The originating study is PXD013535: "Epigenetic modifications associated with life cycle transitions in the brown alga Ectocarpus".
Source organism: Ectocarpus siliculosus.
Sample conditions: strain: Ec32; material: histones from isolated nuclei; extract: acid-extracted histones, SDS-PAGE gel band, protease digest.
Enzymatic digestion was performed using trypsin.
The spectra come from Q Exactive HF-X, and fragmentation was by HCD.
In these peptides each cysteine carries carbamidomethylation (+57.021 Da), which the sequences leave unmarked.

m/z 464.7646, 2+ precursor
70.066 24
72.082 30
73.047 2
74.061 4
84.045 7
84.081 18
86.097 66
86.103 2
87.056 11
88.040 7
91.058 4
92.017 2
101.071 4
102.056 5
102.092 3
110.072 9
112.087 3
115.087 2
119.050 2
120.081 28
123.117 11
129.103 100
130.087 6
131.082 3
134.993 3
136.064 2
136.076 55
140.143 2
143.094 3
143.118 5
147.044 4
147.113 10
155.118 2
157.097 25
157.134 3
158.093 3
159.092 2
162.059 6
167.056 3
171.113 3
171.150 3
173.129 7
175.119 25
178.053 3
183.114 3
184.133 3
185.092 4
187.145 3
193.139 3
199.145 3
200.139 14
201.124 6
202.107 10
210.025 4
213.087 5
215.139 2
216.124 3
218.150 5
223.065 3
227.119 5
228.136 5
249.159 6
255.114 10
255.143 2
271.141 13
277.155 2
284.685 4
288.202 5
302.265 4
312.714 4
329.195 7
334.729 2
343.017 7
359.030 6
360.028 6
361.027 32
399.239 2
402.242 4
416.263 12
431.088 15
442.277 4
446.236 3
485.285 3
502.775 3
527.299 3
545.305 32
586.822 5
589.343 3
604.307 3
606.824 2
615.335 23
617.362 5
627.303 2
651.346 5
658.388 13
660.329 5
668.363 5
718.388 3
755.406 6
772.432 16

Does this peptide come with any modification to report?
No, none.

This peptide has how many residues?
8 residues in total.

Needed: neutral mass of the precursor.
Taking the proton mass 1.00728 off the m/z and then multiplying by 2 gives 927.515 Da.

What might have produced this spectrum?
GVNLEQLR (prob. 99%)

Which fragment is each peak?
72.082: immonium V; 84.045: immonium E-H2O; 86.097: immonium L/I; 87.056: immonium N; 101.071: immonium Q; 102.056: immonium E; 112.087: immonium R-NH3; 129.103: a(2); 157.097: b(2); 158.093: y(1)-NH3; 175.119: y(1); 271.141: b(3); 288.202: y(2); 399.239: y(3)-NH3; 416.263: y(3); 527.299: y(4)-H2O; 545.305: y(4); 658.388: y(5); 755.406: y(6)-NH3; 772.432: y(6)

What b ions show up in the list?
b2 and b3.

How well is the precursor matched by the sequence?
The error is +0.9 ppm, given a calculated m/z of 464.7642.

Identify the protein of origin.
Possible CDPK (CDPK, D8LP07), residues 119 to 126.

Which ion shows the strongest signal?
m/z 129.103 corresponds to a(2), i.e. the first 2 residues (GV), charge 1+, minus CO.